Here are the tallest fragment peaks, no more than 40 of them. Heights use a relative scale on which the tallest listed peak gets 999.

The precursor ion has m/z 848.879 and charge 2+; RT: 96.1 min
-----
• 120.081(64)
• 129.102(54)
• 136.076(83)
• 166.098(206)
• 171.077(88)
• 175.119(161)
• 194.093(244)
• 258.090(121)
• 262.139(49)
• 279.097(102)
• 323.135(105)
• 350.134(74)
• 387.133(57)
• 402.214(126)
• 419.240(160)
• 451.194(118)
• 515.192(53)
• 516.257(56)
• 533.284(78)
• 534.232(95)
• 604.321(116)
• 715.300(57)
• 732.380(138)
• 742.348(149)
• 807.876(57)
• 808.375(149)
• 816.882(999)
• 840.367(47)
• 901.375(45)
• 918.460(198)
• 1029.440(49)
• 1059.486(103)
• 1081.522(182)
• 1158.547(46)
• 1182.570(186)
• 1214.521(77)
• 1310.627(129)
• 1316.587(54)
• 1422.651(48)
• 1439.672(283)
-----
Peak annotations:
175.119: y1+ +R
419.240: y3+ +PF
533.284: y4+ +N
604.321: y5+ +A
732.380: y6+ +Q
918.460: y7+ +W
1081.522: y8+ +Y
1182.570: y9+ +T
1310.627: y10+ +Q
387.133: b3+ +QM(+15.99)E(-18.01)
515.192: b4+ +Q
402.214: y3-NH3+
516.257: y4-NH3+
258.090: b2-H2O+
323.135: b3-CH4SO+
451.194: b4-CH4SO+
715.300: b6-CH4SO+
1029.440: b8-CH4SO+
1214.521: b10-CH4SO+
816.882: precursor-CH4SO++
840.367: precursor-NH3++
120.081: imm. F
136.076: imm. Y
Leading candidate: QM(+15.99)E(-18.01)QTYWQANPFR - 30%; or something unlisted - 70%

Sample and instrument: Organism: Homo sapiens. The protease used was trypsin. Instrument: Orbitrap Fusion Lumos, HCD.